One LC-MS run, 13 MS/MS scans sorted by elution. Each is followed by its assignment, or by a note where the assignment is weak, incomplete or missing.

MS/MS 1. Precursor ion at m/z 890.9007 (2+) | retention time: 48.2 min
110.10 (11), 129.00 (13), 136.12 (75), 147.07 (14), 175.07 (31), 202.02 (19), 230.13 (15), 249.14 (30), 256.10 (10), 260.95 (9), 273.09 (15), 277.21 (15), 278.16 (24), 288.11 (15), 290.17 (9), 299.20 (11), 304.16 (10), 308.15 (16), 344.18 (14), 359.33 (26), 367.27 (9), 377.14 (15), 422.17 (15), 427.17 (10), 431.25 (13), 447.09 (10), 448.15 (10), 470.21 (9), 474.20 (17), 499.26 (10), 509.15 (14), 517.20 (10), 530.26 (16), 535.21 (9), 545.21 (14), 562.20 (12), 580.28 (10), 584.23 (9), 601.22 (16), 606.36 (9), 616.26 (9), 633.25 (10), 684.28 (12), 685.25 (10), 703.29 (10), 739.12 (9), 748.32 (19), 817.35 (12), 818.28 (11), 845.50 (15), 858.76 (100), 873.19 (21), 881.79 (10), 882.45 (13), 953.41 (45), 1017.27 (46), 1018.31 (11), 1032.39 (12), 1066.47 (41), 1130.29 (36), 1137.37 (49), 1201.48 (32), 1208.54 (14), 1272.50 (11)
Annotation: 175.07: y1 +R, 288.11: y2 +L, 359.33: y3 +A, 601.22: y5 +NQ, 748.32: y6 +M(ox), 1017.27: y9 +N(-nh3)GD, 1130.29: y10 +L, 1201.48: y11 +A, 1272.50: y12 +A, 308.15: b3 +SGY, 422.17: b4 +N, 509.15: b5 +S, 580.28: b6 +A, 470.21: y4-NH3, 584.23: y5-NH3, 290.17: b3-H2O, 562.20: b6-H2O, 633.25: b7-H2O, 881.79: prec-H2O++, 136.12: immonium Y, 1018.31: y9 M+1
Candidate sequences:
1. SGYNSAALN(-nh3)GDM(ox)NQALR (prob. 70%)
Precursor neutral mass: 1779.787 Da

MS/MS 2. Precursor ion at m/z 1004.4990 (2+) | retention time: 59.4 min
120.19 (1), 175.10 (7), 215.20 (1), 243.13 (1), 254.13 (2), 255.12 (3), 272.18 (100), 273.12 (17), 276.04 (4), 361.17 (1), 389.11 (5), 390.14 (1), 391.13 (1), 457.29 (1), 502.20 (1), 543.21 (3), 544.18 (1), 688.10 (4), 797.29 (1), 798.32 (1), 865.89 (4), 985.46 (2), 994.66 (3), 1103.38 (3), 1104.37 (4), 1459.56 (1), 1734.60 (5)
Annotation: 175.10: y1 +R, 361.17: y2 +W, 994.66: b8
Candidate sequences:
1. FNEYQKALGELPEQWR (prob. 30%)
Precursor neutral mass: 2006.983 Da

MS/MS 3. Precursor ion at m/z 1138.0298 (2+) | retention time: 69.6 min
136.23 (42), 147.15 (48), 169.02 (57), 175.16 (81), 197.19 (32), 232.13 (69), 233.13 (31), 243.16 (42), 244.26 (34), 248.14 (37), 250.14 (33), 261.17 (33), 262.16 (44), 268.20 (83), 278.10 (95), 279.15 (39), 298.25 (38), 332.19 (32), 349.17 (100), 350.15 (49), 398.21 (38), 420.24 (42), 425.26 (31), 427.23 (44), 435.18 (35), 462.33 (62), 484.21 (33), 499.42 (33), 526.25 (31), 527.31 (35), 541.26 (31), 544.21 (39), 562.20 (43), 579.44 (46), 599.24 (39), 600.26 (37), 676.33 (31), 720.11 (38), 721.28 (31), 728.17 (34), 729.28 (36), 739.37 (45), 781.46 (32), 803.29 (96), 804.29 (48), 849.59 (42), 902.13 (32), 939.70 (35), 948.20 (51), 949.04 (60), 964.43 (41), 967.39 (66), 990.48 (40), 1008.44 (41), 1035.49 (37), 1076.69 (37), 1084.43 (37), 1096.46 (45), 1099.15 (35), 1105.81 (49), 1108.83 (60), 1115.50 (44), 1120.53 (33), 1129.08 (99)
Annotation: 175.16: y1 +R, 849.59: y7, 964.43: y8 +D, 1035.49: y9 +A, 278.10: b2 +YN, 349.17: b3 +A, 462.33: b4 +I, 676.33: b6 +VN(deam), 1008.44: b9 +QM(ox)G, 332.19: b3-NH3, 990.48: b9-H2O, 250.14: a2, 1129.08: prec-H2O++
Candidate sequences:
1. YNAIVN(deam)QM(ox)GMTADQYAQALR (prob. 75%)
2. YNAIVNQ(deam)M(ox)GMTADQYAQALR (prob. 10%)
These differ only in where the modification sits.
Precursor neutral mass: 2274.045 Da

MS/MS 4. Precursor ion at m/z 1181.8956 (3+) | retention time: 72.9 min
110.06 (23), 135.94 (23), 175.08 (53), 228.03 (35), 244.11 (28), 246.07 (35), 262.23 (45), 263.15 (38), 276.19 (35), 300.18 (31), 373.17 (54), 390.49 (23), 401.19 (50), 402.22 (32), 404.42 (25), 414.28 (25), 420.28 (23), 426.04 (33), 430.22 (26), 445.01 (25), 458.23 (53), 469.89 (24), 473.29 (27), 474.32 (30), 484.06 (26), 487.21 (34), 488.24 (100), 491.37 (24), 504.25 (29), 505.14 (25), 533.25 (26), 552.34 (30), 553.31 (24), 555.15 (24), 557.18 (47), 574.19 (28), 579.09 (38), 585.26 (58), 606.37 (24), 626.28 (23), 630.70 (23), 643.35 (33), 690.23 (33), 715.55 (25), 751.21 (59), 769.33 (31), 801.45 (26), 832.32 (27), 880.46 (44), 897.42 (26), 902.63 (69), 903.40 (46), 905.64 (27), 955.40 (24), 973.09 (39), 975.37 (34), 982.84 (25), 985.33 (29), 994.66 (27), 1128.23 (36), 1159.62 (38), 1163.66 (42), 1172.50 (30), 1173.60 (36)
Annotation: none made
Candidate sequences: no peptide assigned
Precursor neutral mass: 3542.665 Da

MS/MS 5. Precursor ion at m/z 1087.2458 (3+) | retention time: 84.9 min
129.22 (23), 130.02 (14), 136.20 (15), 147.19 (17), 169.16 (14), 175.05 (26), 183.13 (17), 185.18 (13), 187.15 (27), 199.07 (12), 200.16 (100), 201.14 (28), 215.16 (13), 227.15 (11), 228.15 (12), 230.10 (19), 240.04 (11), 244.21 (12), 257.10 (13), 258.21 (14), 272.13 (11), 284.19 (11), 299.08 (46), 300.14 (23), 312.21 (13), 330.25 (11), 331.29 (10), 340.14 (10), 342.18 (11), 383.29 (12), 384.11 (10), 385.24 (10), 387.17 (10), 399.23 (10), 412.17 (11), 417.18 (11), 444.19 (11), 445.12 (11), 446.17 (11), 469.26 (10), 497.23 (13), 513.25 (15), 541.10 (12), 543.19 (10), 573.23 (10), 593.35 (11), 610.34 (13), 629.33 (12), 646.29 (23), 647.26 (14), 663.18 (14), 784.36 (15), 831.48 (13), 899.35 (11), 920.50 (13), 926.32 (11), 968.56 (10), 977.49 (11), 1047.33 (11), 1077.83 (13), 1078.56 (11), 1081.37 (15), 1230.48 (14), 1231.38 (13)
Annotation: 175.05: y1 +R, 330.25: y5++, 272.13: b3 +ISA, 385.24: b4 +I, 543.19: b6 +SA, 784.36: b17++, 417.18: y3-H2O, 183.13: b2-H2O, 244.21: a3, 136.20: immonium Y
Candidate sequences:
1. ISAISAASVSLLKGLGVWDAVQEM(ox)RSHPYR picked at isotope +2 (prob. 85%)
PTMs: oxidation on M24
Monoisotopic mass: 3256.7027 Da
Precursor neutral mass: 3258.716 Da (M+2 peak)

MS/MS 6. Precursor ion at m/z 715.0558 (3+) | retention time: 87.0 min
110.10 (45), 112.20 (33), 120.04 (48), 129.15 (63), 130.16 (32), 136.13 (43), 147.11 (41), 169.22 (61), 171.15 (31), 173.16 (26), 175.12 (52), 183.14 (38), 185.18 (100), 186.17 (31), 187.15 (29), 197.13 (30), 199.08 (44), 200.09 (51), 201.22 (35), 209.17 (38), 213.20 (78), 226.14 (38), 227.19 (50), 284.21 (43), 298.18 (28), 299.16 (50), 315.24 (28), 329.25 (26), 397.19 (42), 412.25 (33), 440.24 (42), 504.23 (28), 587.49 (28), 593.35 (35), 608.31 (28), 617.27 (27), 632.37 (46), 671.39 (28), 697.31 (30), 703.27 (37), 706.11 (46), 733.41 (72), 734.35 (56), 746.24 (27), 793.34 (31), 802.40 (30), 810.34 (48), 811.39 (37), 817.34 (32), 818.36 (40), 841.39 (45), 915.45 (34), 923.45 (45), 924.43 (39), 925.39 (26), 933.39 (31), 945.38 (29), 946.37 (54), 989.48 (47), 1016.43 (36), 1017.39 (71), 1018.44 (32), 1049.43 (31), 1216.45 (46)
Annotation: 147.11: y1 +K, 504.23: y6, 617.27: y7 +L, 185.18: b2 +IA, 284.21: b3 +V, 810.34: b8, 129.15: y1-H2O, 200.09: y2-H2O, 802.40: y9-NH3
Candidate sequences:
1. IAVPDGEKTLNAIDSLAASGAK picked at isotope +2 (prob. 80%)
Precursor neutral mass: 2142.146 Da (M+2 peak)

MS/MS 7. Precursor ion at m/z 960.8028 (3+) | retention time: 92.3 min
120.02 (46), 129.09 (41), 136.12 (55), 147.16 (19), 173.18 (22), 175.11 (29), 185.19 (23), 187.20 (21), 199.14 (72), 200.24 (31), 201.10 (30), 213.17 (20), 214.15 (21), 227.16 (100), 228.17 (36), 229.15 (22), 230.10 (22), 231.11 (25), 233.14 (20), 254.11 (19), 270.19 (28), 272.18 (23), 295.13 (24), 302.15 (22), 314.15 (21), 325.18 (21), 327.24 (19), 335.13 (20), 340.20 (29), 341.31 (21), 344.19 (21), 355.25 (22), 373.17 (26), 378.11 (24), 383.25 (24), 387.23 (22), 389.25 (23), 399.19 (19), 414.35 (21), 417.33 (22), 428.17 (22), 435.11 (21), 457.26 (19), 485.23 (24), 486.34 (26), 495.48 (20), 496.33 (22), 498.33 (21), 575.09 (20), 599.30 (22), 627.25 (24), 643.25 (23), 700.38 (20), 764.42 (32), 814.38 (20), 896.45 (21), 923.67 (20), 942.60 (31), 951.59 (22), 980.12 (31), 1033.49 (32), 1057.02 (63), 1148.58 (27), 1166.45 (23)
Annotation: none made
Candidate sequences: unknown
Precursor neutral mass: 2879.387 Da

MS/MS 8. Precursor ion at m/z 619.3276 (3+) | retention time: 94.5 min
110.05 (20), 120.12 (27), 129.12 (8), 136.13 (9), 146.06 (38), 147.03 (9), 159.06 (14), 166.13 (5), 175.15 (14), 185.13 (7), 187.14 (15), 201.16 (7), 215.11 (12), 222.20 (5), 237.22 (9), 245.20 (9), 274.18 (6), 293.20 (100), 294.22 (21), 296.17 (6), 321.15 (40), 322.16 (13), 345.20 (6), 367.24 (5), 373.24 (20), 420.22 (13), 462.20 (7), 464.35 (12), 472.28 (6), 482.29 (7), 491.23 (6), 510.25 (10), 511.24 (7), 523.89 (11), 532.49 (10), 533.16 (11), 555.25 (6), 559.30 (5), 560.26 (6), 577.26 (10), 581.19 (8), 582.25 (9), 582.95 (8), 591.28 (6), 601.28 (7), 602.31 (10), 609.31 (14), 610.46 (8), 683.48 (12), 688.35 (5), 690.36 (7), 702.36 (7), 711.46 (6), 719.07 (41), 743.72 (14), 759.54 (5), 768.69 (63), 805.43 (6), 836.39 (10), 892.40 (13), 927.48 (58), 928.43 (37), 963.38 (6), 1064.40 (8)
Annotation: 175.15: y1 +R, 274.18: y2 +V, 373.24: y3 +V, 187.14: y3++, 601.28: y5 +LD, 702.36: y6 +T, 927.48: y8 +PQ, 464.35: y8++, 533.16: y9++ +H, 582.25: y10++ +V, 683.48: y12++ +SD, 719.07: y13++ +A, 768.69: y14++ +V, 321.15: b2 +(+26)-FF, 420.22: b3 +V, 491.23: b4 +A, 523.89: y9-H2O++, 759.54: y14-H2O++, 560.26: b5-H2O, 146.06: a1, 293.20: a2, 110.05: immonium H, 120.12: immonium F, 928.43: y8 M+1
Candidate sequences:
1. (+26)-FFVASDVHPQTLDVVR (prob. 85%)
PTMs: an acetaldehyde adduct on the N-terminus
Monoisotopic mass: 1854.9628 Da
Mass error: -1.0 ppm
Precursor neutral mass: 1854.961 Da

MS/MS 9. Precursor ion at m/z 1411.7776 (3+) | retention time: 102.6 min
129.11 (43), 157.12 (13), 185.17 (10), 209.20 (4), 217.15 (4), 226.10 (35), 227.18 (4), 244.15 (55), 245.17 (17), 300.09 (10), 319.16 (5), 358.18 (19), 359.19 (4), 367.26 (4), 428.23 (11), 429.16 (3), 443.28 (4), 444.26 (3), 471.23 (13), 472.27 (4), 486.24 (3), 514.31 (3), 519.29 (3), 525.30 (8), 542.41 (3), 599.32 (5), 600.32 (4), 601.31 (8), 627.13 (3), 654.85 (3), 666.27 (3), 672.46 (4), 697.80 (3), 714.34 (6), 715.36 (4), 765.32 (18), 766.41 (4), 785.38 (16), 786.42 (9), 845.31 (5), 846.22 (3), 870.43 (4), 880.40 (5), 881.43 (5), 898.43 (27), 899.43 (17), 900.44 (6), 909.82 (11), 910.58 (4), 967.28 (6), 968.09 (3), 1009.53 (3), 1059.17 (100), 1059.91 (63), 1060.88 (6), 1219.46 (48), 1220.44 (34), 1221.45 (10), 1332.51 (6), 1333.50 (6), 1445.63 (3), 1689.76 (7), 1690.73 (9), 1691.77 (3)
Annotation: none made
Candidate sequences: not identified
Precursor neutral mass: 4232.311 Da

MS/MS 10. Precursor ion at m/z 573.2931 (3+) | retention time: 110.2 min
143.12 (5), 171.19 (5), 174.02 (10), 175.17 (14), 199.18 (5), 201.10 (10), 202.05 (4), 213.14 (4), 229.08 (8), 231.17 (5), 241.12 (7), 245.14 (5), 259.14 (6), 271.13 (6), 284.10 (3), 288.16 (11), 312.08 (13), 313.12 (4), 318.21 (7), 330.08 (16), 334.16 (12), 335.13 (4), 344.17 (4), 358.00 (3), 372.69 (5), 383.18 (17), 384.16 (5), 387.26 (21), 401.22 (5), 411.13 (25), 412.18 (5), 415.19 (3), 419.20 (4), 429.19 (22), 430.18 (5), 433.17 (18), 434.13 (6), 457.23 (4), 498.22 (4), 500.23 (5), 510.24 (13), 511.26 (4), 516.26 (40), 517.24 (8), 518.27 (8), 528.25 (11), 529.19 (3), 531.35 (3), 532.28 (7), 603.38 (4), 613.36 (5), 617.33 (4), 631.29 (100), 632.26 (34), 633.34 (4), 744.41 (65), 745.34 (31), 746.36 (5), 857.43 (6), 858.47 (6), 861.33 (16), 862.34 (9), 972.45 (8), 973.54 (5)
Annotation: 175.17: y1 +R, 288.16: y5++, 229.08: b2 +DL, 858.47: b7, 245.14: y2-NH3, 201.10: a2, 744.41: y7 or b6
Candidate sequences:
1. DLNQLC(cam)NDGLAIKSR picked at isotope +1 (prob. 45%)
2. DLN(deam)QLC(cam)NDGLAIKSR (prob. 15%)
Either deamidation, or the instrument picked a heavier isotope.
Precursor neutral mass: 1716.857 Da (M+1 peak)

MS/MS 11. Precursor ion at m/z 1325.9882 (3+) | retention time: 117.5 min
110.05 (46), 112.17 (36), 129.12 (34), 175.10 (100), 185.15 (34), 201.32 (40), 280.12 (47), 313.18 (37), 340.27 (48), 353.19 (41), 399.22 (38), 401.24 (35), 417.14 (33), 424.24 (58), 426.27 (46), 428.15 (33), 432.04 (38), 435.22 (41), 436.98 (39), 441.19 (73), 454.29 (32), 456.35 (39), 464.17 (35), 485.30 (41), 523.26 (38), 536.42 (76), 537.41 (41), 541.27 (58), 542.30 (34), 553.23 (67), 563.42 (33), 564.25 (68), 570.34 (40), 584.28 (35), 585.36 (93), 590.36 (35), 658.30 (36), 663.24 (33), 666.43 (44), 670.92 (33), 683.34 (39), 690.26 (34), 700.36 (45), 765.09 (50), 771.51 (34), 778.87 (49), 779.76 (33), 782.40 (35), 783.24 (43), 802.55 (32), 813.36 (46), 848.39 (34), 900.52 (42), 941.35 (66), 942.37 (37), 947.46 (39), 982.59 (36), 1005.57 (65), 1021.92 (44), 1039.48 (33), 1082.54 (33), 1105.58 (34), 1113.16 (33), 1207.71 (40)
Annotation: none made
Candidate sequences: unassigned
Precursor neutral mass: 3974.943 Da

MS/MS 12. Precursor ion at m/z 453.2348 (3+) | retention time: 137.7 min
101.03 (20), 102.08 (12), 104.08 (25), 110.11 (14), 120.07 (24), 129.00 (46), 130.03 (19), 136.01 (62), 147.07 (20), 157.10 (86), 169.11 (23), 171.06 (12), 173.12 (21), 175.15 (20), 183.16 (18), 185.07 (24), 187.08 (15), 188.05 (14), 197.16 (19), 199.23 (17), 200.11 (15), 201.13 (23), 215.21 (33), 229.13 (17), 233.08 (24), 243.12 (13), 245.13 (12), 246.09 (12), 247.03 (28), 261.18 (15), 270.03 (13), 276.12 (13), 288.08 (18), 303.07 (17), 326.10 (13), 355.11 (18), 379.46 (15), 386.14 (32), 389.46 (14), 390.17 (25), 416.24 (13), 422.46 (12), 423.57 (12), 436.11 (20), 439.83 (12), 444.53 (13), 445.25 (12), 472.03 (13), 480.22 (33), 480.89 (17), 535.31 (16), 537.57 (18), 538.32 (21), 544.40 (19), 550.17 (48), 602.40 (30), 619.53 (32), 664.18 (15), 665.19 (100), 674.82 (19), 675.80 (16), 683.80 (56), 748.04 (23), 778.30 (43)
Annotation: none made
Candidate sequences: no peptide assigned
Precursor neutral mass: 1356.683 Da

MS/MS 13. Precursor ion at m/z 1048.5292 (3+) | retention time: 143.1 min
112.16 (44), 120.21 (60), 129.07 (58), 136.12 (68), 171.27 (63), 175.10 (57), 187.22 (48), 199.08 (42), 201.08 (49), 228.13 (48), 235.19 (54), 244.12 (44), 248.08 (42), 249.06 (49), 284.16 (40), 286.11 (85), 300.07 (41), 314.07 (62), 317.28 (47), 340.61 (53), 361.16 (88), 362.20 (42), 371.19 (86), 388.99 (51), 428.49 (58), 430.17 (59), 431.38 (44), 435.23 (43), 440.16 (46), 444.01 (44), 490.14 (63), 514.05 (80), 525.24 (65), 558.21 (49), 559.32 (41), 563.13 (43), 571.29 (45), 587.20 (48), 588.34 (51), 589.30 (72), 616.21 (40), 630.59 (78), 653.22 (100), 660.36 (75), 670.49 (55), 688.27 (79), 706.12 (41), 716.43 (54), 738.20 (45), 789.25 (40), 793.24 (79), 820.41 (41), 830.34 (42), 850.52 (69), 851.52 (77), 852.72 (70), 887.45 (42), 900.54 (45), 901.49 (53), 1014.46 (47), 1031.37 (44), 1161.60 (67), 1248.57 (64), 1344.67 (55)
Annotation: 175.10: y1 +R, 430.17: y4 +ALA, 630.59: y6 +SI, 793.24: y7 +Y, 850.52: y8 +G, 1161.60: y11 +PTL, 1248.57: y12 +S, 249.06: b2 +FT, 435.23: b4 +DA, 563.13: b5 +Q, 228.13: y2-H2O, 120.21: immonium F, 136.12: immonium Y
Candidate sequences:
1. FTDAQGNQQEGIITSGTFSPTLGYSIALAR (prob. 90%)
PTMs: none
Monoisotopic mass: 3142.5571 Da
Mass error: +2.8 ppm
Precursor neutral mass: 3142.566 Da

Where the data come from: Digestion protease: trypsin. Instrument = Orbitrap Fusion Lumos. Low-resolution MS/MS; allow 0.5 m/z on fragment masses.